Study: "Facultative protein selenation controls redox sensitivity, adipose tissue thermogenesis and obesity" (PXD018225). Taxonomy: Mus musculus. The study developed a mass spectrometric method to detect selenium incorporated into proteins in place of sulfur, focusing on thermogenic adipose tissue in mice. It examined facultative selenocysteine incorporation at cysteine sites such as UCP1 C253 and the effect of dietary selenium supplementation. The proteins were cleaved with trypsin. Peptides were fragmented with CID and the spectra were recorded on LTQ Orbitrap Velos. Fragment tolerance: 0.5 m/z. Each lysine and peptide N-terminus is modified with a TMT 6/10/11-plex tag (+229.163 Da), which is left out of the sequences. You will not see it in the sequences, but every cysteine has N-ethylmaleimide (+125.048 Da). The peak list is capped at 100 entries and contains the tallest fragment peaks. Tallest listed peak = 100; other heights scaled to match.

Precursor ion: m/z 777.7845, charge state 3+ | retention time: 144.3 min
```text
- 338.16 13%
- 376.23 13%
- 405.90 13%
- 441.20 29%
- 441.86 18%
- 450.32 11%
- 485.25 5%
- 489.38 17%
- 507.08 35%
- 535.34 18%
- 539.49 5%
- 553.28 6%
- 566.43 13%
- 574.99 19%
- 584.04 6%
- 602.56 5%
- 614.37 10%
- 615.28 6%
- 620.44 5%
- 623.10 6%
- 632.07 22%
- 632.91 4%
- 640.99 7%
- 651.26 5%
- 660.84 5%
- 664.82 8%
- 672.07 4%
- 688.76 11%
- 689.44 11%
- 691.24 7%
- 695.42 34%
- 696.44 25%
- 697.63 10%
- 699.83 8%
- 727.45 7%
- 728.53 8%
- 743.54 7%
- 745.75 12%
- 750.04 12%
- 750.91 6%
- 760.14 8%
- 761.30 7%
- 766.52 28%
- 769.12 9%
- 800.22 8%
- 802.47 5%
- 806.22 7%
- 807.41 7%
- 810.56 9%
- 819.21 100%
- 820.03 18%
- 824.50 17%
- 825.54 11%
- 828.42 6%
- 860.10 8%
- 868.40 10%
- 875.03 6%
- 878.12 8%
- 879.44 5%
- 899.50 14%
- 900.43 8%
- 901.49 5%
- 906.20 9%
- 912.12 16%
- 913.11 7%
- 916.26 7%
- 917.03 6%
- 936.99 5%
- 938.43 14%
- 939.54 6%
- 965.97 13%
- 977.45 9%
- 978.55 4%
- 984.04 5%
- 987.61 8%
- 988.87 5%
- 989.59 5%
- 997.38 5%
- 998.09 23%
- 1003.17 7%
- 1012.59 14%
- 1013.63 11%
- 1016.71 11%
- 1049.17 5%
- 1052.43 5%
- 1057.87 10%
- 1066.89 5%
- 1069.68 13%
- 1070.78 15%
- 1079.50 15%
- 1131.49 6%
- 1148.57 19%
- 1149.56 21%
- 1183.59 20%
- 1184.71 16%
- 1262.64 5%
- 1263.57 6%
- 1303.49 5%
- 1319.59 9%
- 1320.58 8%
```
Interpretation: TLAVITAIGNPLNEPLFYR
Estimated probability: 99%
Molecular formula: C106[13C]4H176N25[15N]O29; Calculated mass: 2330.3201 Da; Precursor error: +5.0 ppm; Cleavages seen: 13 of 18; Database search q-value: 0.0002; From protein: FAT atypical cadherin 1 (Fat1, A0A1L1SQU7); Species: Mus musculus; Precursor neutral mass: 2330.332 Da; Residues the ladder does not order: T1-V4, P15-L16, Y18-R19
Ions assigned: b14 2+ at 819.21; b8 2+ at 507.08; y5 at 695.42; y10 2+ or b11-H2O 2+ at 632.07; b10 at 1183.59; y9 at 1148.57; y9 2+ at 574.99; b9 2+ at 535.34; y6 at 824.50; b10 isotope at 1184.71; b7 at 899.50; b8 at 1012.59; y7 at 938.43; y2 at 338.16; b9 at 1069.68; y6 isotope at 825.54; b8 isotope at 1013.63; b4 at 614.37; y11 at 1319.59; y11 isotope at 1320.58; b7 isotope at 900.43; b5 at 727.45; b11 2+ at 640.99; y6-NH3 at 807.41; b6 at 828.42; y7 isotope at 939.54; y3 at 485.25; y10 at 1262.64